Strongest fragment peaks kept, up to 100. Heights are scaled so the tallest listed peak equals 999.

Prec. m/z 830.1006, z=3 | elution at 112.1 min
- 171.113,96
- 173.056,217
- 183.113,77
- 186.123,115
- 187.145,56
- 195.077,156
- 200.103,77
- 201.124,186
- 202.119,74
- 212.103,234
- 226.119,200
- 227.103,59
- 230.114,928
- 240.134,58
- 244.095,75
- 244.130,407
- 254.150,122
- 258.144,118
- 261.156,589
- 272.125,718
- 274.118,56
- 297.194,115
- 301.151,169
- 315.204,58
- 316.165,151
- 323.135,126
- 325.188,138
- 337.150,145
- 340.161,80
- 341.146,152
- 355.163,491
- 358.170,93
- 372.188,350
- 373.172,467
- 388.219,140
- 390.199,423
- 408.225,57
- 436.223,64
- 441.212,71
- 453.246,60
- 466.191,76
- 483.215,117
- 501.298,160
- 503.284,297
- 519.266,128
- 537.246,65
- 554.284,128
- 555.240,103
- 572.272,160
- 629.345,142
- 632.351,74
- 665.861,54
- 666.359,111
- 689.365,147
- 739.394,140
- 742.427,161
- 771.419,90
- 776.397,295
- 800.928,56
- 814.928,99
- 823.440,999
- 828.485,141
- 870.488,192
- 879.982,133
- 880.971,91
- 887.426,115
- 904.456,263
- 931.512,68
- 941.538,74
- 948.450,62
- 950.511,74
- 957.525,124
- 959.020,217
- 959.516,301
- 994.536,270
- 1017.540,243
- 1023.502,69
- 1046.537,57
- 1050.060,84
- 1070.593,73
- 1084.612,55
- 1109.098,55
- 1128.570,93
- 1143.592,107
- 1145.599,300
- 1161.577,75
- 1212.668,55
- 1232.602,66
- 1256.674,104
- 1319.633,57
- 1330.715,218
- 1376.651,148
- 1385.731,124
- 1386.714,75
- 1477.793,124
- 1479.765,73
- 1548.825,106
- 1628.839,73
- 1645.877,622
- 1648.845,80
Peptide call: DGVTQAGTLPAFK[Carbamidomethyl]QIQSWIENK [high]
Modifications: carbamidomethylation on K13
Chemical formula: C111H174N30O35
Explained intensity: 70%
Bond coverage: 18 of 21
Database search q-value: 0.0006
Observed mass: 2487.280 Da
Matched peaks:
823.440  y13 2+
230.114  internal-TQ
272.125  b3
1645.877  y13
261.156  y2
355.163  b4-H2O
373.172  b4
390.199  y3
244.130  a3
372.188  y3-H2O
959.516  y16 2+ isotope
1145.599  y9
503.284  y4
776.397  y6
994.536  y17 2+
904.456  y7
1017.540  y8
212.103  internal-TQ-H2O
1330.715  y10
173.056  b2
959.020  y16 2+
201.124  internal-VT
301.151  internal-TQA
742.427  internal-PAFK[Carbamidomethyl]QI
572.272  b6
316.165  internal-PAF
689.365  y5
629.345  internal-PAFK[Carbamidomethyl]Q
739.394  y11 2+
879.982  y14 2+
1477.793  y11
258.144  internal-GVT
887.426  y7-NH3
1548.825  y12
555.240  b6-NH3
814.928  y13-NH3 2+
358.170  internal-TQAG
1128.570  y9-NH3
1050.060  b19 2+
183.113  internal-VT-H2O
200.103  internal-QA
244.095  internal-EN
202.119  internal-TQ-CO
950.511  y16-NH3 2+
1628.839  y13-NH3
240.134  internal-GVT-H2O
274.118  internal-SW
1109.098  y19 2+
665.861  y10 2+

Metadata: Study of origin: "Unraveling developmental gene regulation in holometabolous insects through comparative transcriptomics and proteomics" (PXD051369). Sample organism: Bombyx mori. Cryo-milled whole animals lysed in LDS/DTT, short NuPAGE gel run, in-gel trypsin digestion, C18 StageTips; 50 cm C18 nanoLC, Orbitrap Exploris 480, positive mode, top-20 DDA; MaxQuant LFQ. Sample details: material: whole animal; time: egg, freshly laid (white); stage: egg. Digestion was done with trypsin. The spectra come from Orbitrap Exploris 480, and fragmentation was by HCD.